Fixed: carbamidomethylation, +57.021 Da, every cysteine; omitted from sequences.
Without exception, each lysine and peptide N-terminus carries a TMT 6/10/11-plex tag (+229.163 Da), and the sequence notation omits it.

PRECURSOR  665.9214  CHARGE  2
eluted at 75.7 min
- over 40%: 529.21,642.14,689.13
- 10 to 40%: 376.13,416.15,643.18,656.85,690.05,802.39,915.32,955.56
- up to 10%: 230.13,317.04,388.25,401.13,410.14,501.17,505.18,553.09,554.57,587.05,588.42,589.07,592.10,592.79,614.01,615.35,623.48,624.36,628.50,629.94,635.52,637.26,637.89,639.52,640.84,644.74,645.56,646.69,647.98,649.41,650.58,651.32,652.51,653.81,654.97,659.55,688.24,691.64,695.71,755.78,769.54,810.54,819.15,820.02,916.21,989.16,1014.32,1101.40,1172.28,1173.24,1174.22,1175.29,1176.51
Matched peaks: 376.13 = y1; 505.18 = y2; 592.10 = y3; 689.13 = y4; 802.39 = y5; 915.32 = y6; 317.04 = b1; 416.15 = b2; 529.21 = b3; 642.14 = b4; 955.56 = b7; 388.25 = a2; 501.17 = a3; 656.85 = precursor-H2O^2; 643.18 = b4+i; 690.05 = y4+i; 916.21 = y6+i
Possible peptides:
1. SVLLPSEK [high, 99%]
Theoretical neutral mass: 1329.8273 Da
Mass error: +0.7 ppm
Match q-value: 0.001
From protein: Sorbin and SH3 domain-containing protein 1 (Sorbs1, Q62417)
Residues: 544-551
Protein's organism: Mus musculus
Order not fixed by the main ion series: none

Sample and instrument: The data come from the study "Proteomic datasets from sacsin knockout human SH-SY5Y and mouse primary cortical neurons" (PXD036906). The specimen is from Mus musculus. Proteins were subjected to digestion with trypsin. Peptides were fragmented with CID. The fragment scans are low resolution (about ±0.5 m/z).